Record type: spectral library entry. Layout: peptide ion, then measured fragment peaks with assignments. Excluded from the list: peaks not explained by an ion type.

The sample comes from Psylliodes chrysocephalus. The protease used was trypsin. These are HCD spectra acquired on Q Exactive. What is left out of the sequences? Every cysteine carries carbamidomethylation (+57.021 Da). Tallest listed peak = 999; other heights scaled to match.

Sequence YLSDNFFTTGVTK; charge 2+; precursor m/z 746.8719
120.081 255 Imm-F
129.103 87 y1-18
130.086 52 y1-17
136.076 831 Imm-Y
147.113 126 y1
201.123 42 int(LS)
203.067 28 int(SD)
248.160 143 y2
249.160 999 a2
277.155 274 b2
317.107 41 int(SDN)
346.179 24 b3-18
347.229 27 y3
364.186 44 b3
404.250 116 y4
464.176 33 int(SDNF)
505.298 118 y5
576.224 48 b5-17
606.346 194 y6
753.415 263 y7
900.482 112 y8
1014.522 96 y9
1129.550 95 y10
1198.567 42 y11-18
1216.585 518 y11
1329.667 38 y12
Conf.: secure

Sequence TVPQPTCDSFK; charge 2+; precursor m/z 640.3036
101.071 19 Imm-Q
120.081 35 Imm-F
129.102 46 y1-18
130.086 18 y1-17
147.112 49 y1
173.128 412 a2
198.124 190 int(PQ-28)
201.123 122 b2
226.118 779 int(PQ)
381.212 38 y3
427.688 42 y7(2+)
474.167 29 int(PTCD)
482.714 74 y8-18(2+)
531.237 10 y9-18(2+)
531.732 81 y9-17(2+)
540.245 474 y9(2+)
561.197 11 int(PTCDS)
699.279 22 int(PQPTCD)
708.268 12 int(PTCDSF)
757.319 23 y6
836.354 39 y7-18
854.371 999 y7
965.400 39 y8-17
982.429 11 y8
1079.483 189 y9
Conf.: secure

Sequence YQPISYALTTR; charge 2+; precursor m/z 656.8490
101.071 11 Imm-Q
136.076 993 Imm-Y
175.119 86 y1
183.113 12 int(IS-18)
183.149 279 int(PI-28)
187.144 280 int(LT-28)
198.124 32 int(QP-28)
201.123 46 int(IS)
211.144 127 int(PI)
215.139 53 int(LT)
226.119 128 int(QP)
264.135 40 a2
275.102 164 b2-17
292.129 386 b2
298.177 44 int(PIS)
377.215 28 y3
490.298 35 y4
502.281 13 y9-18(2+)
511.287 217 y9(2+)
532.279 12 int(PISYA)
561.336 75 y5
566.312 31 y10-18(2+)
645.365 13 int(PISYAL)
724.402 71 y6
811.431 381 y7
924.510 81 y8
1003.562 11 y9-18
1004.550 22 y9-17
1021.567 999 y9
1132.592 10 y10-17
Conf.: secure

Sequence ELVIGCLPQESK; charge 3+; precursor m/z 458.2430
102.055 104 a1
129.102 614 y1-18
130.086 199 y1-17
133.043 158 Imm-C(cam)
147.113 355 y1
215.139 277 a2
234.144 84 y2
243.134 254 b2
294.653 350 y5(2+)
324.192 85 b3-18
342.201 125 b3
345.175 114 y3-18
363.186 109 y3
437.277 95 b4-18
455.287 48 b4
474.220 89 y4-17
491.248 135 y4
494.299 79 b5-18
588.298 999 y5
701.384 89 y6
918.439 75 y8
Conf.: secure